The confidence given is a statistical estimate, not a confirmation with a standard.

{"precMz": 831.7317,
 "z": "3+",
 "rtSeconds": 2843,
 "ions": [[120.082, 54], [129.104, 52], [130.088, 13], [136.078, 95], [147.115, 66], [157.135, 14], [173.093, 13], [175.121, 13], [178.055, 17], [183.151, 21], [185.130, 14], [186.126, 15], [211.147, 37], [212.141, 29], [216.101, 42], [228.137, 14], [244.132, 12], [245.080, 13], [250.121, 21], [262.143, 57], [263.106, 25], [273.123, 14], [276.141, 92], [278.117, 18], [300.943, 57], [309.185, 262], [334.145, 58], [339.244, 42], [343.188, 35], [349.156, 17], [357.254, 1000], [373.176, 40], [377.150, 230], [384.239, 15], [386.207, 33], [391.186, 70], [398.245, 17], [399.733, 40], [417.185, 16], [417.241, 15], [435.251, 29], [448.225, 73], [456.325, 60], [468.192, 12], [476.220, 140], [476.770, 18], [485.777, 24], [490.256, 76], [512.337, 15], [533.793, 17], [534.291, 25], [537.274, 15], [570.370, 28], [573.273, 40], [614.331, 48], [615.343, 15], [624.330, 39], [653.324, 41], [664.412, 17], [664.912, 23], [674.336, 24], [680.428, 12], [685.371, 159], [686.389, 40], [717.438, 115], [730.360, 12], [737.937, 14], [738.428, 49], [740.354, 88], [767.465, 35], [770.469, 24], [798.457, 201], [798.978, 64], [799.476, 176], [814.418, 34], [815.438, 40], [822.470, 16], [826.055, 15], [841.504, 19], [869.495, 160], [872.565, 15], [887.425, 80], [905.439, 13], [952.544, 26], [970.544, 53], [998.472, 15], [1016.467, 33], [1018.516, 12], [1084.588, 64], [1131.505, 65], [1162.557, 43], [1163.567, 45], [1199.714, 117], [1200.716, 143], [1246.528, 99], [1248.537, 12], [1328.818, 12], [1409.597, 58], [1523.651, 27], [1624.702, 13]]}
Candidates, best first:
1. RVQTEALATNYDDEFSYVEDK, probability 99%
Modified residues: none | Monoisotopic mass: 2492.1343 Da | Error: +15.6 ppm | Matched intensity: 34% | Cleavages seen: 17 of 20 | Precursor neutral mass: 2492.173 Da | Order taken from the database: R1-Q3, T4-E5
What each peak is: 120.082 [Imm-F] | 129.104 [y1-H2O] | 130.088 [y1-NH3] | 136.078 [Imm-Y] | 147.115 [y1] | 244.132 [y2-H2O] | 262.143 [y2] | 343.188 [b6²⁺] | 373.176 [y3-H2O] | 384.239 [b3] | 391.186 [y3] | 399.733 [b7²⁺] | 435.251 [b8²⁺] | 476.770 [b9-H2O²⁺] | 485.777 [b9²⁺] | 490.256 [y4] | 533.793 [b10-H2O²⁺] | 614.331 [b5] | 624.330 [b11²⁺] | 653.324 [y5] | 685.371 [b6] | 730.360 [b13-H2O²⁺] | 740.354 [y6] | 798.457 [b7] | 826.055 [p-NH3³⁺] | 841.504 [a8] | 869.495 [b8] | 887.425 [y7] | 970.544 [b9] | 1016.467 [y8] | 1084.588 [b10] | 1131.505 [y9] | 1246.528 [y10] | 1409.597 [y11]

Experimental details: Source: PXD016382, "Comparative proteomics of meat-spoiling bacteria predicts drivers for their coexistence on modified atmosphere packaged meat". Recorded for this sample: material: bacterial cells; medium: meat simulation medium; time: exponential growth phase. Enzyme: trypsin. The instrument in this experiment was Q Exactive HF-X; ions were fragmented by HCD.